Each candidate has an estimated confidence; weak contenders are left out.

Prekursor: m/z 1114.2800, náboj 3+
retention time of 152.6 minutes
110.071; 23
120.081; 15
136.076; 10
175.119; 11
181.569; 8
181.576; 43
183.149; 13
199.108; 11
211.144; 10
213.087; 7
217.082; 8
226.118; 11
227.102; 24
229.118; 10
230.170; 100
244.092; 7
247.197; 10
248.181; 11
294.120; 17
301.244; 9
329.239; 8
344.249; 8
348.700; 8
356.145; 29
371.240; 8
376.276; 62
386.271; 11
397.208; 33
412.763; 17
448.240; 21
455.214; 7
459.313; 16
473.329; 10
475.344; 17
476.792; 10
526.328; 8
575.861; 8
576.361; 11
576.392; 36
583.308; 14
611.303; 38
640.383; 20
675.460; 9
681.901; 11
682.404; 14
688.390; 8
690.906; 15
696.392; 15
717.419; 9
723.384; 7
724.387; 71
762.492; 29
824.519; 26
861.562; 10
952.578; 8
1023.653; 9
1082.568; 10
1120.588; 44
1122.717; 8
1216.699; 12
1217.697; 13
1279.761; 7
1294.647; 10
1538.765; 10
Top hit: [+229.1629]-RPLIDQVVQ[+0.9840]TALSETQDPEEVSVTVK[+229.1629]
Posterior probability: 98%
Modifications: a TMT 6/10/11-plex tag on the N-terminus, deamidation on Q9 and a TMT 6/10/11-plex tag on K26
Elemental formula: C140[13C]8H248N34[15N]2O50
Calculated mass: 3339.8179 Da
Precursor error: +0.1 ppm
Cleavages seen: 14 of 25
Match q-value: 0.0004
Neutral mass: 3339.818 Da
Residues the ladder does not order: P2-D5, A11-D17, P18-E20
Marked peaks:
mz,ion
230.170,intact tag
376.276,y1
576.392,y3
356.145,int. PEE
762.492,y5
824.519,b5
640.383,b9^2
412.763,b5^2
475.344,y2
690.906,b10^2
682.404,b10-H2O^2 iso1
1217.697,y9 iso1
1216.699,y9
576.361,b8^2 iso1
681.901,b10-H2O^2
386.271,b1
861.562,y6
476.792,b6^2
717.419,b11-H2O^2
675.460,y4
952.578,b6
575.861,b8^2
526.328,b7^2
1279.761,b9
455.214,int. PEEV

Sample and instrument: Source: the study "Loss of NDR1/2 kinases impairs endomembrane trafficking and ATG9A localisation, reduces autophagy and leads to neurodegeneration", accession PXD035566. The analysed material came from Mus musculus. Protease: trypsin. Tandem mass spectra were obtained on Orbitrap Eclipse by means of HCD fragmentation.